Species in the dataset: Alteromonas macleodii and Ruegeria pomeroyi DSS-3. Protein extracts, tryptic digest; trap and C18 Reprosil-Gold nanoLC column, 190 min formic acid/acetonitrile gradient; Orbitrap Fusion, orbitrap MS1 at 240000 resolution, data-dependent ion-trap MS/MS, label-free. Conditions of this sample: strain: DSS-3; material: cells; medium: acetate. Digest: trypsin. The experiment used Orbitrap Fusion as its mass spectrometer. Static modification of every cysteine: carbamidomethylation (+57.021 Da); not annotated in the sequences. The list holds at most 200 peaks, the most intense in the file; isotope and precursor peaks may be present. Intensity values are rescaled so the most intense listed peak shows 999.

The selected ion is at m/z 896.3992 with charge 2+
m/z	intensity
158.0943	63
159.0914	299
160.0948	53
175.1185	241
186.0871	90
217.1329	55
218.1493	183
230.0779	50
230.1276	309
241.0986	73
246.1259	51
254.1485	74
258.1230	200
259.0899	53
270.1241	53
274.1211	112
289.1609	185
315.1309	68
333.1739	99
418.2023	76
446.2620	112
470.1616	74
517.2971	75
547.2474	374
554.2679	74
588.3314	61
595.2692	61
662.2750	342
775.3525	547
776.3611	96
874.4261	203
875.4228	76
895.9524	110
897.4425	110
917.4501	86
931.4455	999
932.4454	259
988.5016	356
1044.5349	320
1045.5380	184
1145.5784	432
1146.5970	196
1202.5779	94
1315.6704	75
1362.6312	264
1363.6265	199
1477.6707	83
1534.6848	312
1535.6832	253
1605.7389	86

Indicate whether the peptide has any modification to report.
No modifications to list.

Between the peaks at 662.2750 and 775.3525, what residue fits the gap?
The step is 113.0775; leucine or isoleucine (L/I) has residue mass 113.0841 and matches it.

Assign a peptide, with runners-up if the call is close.
- WAGDGCTLGVIDEENR	very strong

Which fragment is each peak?
931.4455 [y8]; 775.3525 [y6]; 1145.5784 [y10]; 547.2474 [y4]; 662.2750 [y5]; 1044.5349 [y9]; 1534.6848 [y14]; 230.1276 [a2]; 159.0914 [imm. W]; 1362.6312 [y12]; 932.4454 [y8 iso1]; 1535.6832 [y14 iso1]; 175.1185 [y1]; 874.4261 [y7]; 258.1230 [b2]; 1363.6265 [y12 iso1]; 289.1609 [y2]; 1045.5380 [y9 iso1]; 776.3611 [y6 iso1]; 1605.7389 [y15]; 1477.6707 [y13]; 418.2023 [y3]; 875.4228 [y7 iso1]; 158.0943 [y1-NH3]; 160.0948 [imm. W iso1]; 259.0899 [int(EE)]; 230.0779 [int(GDG)]

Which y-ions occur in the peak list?
y1, y2, y3, y4, y5, y6, y7, y8, y9, y10, y12, y13, y14 and y15.